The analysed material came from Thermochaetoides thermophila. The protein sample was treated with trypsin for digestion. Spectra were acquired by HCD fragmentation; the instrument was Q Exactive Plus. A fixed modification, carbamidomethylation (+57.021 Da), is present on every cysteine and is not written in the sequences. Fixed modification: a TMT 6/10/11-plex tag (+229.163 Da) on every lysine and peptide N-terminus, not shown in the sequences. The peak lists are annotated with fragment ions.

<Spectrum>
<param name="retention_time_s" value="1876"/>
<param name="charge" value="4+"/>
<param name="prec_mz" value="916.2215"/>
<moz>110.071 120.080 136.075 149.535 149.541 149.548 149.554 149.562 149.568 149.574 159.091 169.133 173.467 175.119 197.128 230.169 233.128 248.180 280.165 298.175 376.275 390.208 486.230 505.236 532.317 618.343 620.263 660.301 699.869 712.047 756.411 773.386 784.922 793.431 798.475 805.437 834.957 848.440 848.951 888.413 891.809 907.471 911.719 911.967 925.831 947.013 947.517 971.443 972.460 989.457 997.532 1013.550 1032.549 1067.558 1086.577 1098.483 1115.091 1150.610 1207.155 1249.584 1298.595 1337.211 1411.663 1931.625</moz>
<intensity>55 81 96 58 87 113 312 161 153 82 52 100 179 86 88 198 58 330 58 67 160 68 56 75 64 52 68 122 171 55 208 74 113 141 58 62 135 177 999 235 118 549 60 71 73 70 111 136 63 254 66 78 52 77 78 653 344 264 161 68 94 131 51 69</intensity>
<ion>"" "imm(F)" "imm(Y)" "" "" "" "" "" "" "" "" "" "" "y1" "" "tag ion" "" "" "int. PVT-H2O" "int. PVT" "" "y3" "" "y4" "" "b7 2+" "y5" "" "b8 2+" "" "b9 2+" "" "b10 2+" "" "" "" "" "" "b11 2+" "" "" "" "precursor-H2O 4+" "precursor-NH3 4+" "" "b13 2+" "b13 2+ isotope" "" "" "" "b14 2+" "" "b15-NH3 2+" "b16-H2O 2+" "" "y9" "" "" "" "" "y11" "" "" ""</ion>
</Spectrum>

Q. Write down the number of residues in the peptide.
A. 29 residues in total.

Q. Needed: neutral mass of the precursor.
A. 3660.857 Da, i.e. (m/z − 1.00728) × 4.

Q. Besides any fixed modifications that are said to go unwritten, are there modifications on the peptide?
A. Yes, this peptide carries deamidation on N25.

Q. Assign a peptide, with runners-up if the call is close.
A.
1. MKETAESYLGQPVTSAVITVPAYFN[Deamidated]DSQR	very strong, 98%

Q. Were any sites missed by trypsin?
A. Missed sites: 1, after K2.

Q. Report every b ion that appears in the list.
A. b7, b8, b9, b10, b11, b13 and b14.